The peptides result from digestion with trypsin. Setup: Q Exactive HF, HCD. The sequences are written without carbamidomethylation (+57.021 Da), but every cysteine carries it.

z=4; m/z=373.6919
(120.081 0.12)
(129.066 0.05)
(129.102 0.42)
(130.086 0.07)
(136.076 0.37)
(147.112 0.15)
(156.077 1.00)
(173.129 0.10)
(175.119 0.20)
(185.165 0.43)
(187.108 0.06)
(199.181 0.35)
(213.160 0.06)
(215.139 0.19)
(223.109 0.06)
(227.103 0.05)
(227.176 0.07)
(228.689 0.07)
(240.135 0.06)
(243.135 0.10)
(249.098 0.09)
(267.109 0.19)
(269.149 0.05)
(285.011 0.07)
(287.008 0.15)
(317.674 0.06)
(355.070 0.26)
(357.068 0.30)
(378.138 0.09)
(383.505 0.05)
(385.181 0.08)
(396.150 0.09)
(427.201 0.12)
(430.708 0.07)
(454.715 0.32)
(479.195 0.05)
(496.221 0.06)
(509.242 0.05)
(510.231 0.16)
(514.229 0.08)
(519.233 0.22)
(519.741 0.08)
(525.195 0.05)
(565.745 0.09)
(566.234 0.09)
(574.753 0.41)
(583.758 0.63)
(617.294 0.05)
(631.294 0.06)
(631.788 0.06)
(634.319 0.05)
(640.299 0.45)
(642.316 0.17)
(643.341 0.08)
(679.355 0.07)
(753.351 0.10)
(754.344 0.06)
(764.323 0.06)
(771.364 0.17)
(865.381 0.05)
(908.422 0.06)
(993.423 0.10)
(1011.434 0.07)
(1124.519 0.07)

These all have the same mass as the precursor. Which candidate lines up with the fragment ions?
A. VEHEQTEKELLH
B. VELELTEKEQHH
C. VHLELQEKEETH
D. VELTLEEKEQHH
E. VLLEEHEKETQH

E

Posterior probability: 0.99
Peak labels: y_1 (156.077), a_2 (185.165), LL-CO internal (199.181), b_2 (213.160), LE-CO internal (215.139), LL internal (227.176), LE internal (243.135), y_2-NH3 (267.109), EEH-H2O internal (378.138), y_3 (385.181), EEH internal (396.150), y_10+++ (427.201), y_7++ (454.715), y_8-H2O++ (510.231), y_4 (514.229), y_8++ (519.233), EEHE internal (525.195), y_9-H2O++ (574.753), y_9++ (583.758), y_10-H2O++ (631.294), y_10-NH3++ (631.788), y_10++ (640.299), y_5 (642.316), y_6-H2O (753.351), y_6-NH3 (754.344), y_6 (771.364), y_7 (908.422)